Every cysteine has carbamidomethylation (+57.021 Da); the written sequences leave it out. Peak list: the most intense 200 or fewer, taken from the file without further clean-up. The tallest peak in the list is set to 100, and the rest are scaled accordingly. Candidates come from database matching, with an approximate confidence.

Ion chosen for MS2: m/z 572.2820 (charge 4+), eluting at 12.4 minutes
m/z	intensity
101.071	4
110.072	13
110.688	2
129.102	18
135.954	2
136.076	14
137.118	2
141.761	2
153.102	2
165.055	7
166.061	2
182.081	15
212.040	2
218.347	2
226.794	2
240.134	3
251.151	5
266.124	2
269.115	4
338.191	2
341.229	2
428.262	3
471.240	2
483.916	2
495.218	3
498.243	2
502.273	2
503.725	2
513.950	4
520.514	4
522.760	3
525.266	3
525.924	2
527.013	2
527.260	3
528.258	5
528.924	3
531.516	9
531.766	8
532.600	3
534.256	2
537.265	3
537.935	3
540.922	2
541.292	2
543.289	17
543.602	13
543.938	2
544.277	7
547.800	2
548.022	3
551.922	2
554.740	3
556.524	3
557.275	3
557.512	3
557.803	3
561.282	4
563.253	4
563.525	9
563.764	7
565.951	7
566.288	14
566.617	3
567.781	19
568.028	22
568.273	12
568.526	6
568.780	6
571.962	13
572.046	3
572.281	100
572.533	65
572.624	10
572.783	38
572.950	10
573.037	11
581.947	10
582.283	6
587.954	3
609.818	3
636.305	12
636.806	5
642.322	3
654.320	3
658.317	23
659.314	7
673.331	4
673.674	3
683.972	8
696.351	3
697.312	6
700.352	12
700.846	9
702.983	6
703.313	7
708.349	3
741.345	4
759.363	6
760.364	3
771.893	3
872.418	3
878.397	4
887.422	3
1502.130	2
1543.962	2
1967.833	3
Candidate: RLASDDTQKSRSSQNSKAGSY
Assignment confidence: very high
Also possible: none in contention
Modifications: none | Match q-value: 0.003 | Protein's organism: Homo sapiens | Measured neutral mass: 2285.099 Da | Stretches of unproven order: R1-A3, S10-S16, K17-G19
Peak assignments:
* 101.071 = imm. Q
* 136.076 = imm. Y
* 182.081 = y(1)
* 269.115 = y(2)
* 341.229 = b(3)
* 428.262 = b(4)
* 525.266 = y(5)
* 543.289 = b(5)
* 543.602 = y(15)³⁺
* 543.938 = y(15)³⁺+i
* 567.781 = prec-H2O⁴⁺
* 568.028 = prec-NH3⁴⁺
* 572.281 = prec⁴⁺
* 572.533 = prec⁴⁺+i
* 572.783 = prec⁴⁺+2i
* 573.037 = prec⁴⁺+3i
* 581.947 = y(16)³⁺
* 582.283 = y(16)³⁺+i
* 587.954 = b(16)³⁺
* 636.305 = y(12)²⁺
* 636.806 = y(12)²⁺+i
* 658.317 = b(6)
* 659.314 = b(6)+i
* 700.352 = y(13)²⁺
* 708.349 = b(13)-NH3²⁺
* 759.363 = b(7)
* 760.364 = b(7)+i
* 771.893 = b(14)-H2O²⁺
* 872.418 = y(16)²⁺
* 887.422 = b(8)

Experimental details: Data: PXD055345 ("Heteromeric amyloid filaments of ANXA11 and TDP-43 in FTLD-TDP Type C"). Sampled organism(s): Homo sapiens. Experimental condition: material: prefrontal cortex, sarkosyl-insoluble filament extract; clinical group: FTLD-TDP type C; extract: sarkosyl-insoluble, chymotrypsin digest; fraction: 1. The proteins were cleaved with chymotrypsin. Spectra were acquired by HCD fragmentation; the instrument was Q Exactive Plus.